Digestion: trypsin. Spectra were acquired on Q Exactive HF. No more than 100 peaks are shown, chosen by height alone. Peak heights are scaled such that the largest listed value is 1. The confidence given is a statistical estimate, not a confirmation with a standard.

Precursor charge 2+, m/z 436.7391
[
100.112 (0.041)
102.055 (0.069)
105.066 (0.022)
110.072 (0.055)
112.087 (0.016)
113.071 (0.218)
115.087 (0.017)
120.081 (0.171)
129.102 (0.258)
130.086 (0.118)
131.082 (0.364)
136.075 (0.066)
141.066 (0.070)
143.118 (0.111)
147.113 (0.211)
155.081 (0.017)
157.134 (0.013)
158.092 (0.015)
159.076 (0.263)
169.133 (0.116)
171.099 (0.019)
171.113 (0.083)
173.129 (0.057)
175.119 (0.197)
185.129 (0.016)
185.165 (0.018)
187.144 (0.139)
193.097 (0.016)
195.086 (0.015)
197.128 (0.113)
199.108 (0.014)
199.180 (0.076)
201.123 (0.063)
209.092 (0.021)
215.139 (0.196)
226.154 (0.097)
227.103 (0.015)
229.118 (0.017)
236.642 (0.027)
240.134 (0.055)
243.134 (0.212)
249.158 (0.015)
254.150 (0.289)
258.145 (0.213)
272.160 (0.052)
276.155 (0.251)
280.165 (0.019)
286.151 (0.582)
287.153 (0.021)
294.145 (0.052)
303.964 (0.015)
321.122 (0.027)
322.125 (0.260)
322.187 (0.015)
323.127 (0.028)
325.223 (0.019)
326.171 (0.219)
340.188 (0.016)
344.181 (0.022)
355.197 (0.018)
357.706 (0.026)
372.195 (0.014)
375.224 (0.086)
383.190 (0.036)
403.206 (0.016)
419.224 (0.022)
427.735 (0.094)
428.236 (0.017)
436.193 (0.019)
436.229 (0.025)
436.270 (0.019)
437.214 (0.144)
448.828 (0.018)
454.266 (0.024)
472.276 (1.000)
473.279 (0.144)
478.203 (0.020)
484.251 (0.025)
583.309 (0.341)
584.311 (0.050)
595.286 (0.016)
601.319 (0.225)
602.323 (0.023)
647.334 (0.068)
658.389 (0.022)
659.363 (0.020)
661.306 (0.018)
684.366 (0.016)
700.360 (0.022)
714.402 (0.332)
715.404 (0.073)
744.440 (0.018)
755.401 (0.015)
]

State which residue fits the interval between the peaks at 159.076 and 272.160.
Here the gap is 113.084, a match for leucine or isoleucine (L/I) with its residue mass of 113.084.

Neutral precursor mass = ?
The expression (m/z − 1.00728) × 2 evaluates to 871.464 Da.

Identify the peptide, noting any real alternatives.
  GTLEPVEK, probability 99%

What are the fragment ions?
102.055: immonium E, 129.102: y1-H2O, 130.086: y1-NH3, 131.082: a2, 141.066: b2-H2O, 147.113: y1, 159.076: b2, 169.133: internal PV-CO, 187.144: internal TL-CO, 197.128: internal PV, 199.108: internal EP-CO, 201.123: internal VE-CO, 209.092: internal EP-H2O, 215.139: internal TL, 227.103: internal EP, 229.118: internal VE, 236.642: y4(2+), 243.134: internal LE, 254.150: b3-H2O, 258.145: y2-H2O, 272.160: b3, 276.155: y2, 326.171: internal EPV, 340.188: internal LEP, 344.181: internal TLE, 357.706: y6(2+), 375.224: y3, 383.190: b4-H2O, 427.735: precursor-H2O(2+), 428.236: precursor-H2O(2+) M+1, 454.266: y4-H2O, 472.276: y4, 473.279: y4 M+1, 583.309: y5-H2O, 584.311: y5-H2O M+1, 601.319: y5, 602.323: y5 M+1, 714.402: y6, 715.404: y6 M+1

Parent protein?
Heat shock 70 kDa protein 1-like (Hspa1l, P16627), residues 314 to 321; it is shared, with other genes numbering 9.

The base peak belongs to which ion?
The peak at m/z 472.276 comes from y4, that is, the last 4 residues (PVEK), charge 1+.